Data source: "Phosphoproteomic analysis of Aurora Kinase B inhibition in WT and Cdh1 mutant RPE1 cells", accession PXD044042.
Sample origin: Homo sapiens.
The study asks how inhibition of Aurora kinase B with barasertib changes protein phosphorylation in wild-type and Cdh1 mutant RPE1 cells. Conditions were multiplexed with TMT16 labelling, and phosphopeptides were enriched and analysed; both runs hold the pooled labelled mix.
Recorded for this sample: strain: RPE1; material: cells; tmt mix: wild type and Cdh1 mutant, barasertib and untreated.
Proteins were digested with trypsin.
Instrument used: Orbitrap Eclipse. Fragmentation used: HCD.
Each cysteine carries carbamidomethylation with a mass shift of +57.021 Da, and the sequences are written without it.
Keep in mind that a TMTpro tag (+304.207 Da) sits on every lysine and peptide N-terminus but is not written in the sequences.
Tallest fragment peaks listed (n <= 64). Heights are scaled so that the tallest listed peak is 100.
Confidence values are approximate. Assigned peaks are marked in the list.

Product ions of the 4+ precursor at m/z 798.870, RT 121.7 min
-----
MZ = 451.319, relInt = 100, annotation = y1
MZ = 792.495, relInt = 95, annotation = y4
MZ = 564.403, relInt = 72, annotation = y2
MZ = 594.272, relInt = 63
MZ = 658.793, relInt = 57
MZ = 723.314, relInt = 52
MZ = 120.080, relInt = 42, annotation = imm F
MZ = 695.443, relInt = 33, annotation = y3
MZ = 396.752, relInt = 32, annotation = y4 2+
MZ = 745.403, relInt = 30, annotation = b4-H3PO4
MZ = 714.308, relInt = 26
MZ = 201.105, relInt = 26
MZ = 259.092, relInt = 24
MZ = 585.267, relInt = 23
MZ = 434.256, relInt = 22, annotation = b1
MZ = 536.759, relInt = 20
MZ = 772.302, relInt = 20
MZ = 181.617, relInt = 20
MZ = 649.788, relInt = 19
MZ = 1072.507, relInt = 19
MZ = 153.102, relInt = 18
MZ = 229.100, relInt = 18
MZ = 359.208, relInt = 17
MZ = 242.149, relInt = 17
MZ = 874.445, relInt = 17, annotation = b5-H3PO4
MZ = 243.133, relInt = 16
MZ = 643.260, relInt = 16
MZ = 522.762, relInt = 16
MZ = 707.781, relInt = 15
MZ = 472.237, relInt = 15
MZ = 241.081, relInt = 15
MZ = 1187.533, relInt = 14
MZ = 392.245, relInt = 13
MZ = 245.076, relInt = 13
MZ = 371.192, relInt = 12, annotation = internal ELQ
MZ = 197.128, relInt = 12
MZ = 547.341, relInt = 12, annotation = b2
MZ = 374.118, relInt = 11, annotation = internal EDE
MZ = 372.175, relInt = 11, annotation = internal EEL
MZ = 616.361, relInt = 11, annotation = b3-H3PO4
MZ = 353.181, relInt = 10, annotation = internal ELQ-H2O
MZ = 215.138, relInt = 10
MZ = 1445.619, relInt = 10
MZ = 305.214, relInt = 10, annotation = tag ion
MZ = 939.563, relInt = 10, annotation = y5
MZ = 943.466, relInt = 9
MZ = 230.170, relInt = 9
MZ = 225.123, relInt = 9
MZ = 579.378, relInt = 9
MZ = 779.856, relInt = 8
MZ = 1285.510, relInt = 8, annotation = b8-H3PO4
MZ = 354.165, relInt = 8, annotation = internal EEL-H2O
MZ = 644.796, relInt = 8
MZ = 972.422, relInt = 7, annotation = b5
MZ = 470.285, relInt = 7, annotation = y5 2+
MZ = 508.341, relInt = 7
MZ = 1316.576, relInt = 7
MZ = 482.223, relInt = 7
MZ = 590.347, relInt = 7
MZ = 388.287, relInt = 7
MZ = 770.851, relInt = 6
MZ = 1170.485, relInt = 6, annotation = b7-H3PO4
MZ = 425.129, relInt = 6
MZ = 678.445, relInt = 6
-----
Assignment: ELS(ph)EES(ph)EDEELQLEEFPMLK
Conf.: 99%
Other candidates: none in contention
Mods: phosphorylation on S3 and phosphorylation on S6 | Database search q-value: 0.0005 | Taxon: Homo sapiens | Neutral mass: 3191.451 Da | Residues whose order the peaks leave open: S3-E5, S6-E15